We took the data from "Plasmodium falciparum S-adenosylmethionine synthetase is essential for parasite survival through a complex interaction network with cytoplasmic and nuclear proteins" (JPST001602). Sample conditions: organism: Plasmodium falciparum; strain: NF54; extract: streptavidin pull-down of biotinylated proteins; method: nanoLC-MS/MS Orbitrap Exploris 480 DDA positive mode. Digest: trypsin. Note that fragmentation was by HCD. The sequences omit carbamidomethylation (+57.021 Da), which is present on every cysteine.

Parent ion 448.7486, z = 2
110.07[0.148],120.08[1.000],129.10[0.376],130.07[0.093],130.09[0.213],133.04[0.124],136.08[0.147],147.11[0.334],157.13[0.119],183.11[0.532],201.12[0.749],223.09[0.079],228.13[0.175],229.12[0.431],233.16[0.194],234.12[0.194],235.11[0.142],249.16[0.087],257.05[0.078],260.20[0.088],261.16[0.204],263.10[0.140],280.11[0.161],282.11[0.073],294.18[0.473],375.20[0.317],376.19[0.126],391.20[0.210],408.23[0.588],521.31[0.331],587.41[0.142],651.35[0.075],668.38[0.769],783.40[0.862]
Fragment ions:
ion	m/z
y1	147.11
y2	294.18
y3	408.23
y4	521.31
y4++	261.16
y5	668.38
y6	783.40
b2	229.12
b3	376.19
y1-H2O	129.10
y1-NH3	130.09
y3-NH3	391.20
y5-NH3	651.35
a2	201.12
int. LN	228.13
int. DF-CO	235.11
int. DF	263.10
int. FLN	375.20
imm F	120.08
Likeliest peptide: LDFLNFK [0.99]
Mods: none
Molecular formula: C44H65N9O11
Error: +2.6 ppm
Bonds covered: 6 of 6
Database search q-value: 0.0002
Neutral mass: 895.483 Da
Residues whose order the peaks leave open: none